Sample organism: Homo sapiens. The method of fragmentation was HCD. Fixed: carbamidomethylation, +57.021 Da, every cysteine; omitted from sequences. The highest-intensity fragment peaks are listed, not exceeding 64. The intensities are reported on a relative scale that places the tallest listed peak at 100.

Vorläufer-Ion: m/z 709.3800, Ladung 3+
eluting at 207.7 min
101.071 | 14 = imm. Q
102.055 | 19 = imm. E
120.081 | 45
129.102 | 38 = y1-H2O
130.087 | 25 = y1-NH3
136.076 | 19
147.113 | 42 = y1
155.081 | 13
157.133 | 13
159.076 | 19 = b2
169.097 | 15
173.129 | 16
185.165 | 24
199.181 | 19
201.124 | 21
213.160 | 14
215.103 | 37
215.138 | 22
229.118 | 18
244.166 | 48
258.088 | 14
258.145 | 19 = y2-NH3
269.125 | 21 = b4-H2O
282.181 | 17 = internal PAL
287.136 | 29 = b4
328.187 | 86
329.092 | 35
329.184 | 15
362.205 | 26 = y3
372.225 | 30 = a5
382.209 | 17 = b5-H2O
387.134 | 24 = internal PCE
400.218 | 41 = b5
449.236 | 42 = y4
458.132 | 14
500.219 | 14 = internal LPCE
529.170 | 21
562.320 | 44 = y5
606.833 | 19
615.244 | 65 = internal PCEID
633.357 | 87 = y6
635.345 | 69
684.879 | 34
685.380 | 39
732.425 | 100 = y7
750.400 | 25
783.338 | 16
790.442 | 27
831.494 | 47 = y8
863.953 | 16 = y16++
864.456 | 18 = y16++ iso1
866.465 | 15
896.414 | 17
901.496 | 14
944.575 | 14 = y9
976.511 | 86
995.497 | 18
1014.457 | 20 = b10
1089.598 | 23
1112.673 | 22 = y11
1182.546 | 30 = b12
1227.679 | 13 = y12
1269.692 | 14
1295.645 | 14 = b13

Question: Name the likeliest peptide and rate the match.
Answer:
1. SAAGLPCEIDPALVVALSSQK (firm)

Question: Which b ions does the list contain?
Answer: b2, b4, b5, b10, b12 and b13.

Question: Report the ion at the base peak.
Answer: The m/z 732.425 peak is y7, meaning the last 7 residues (VALSSQK), charge 1+.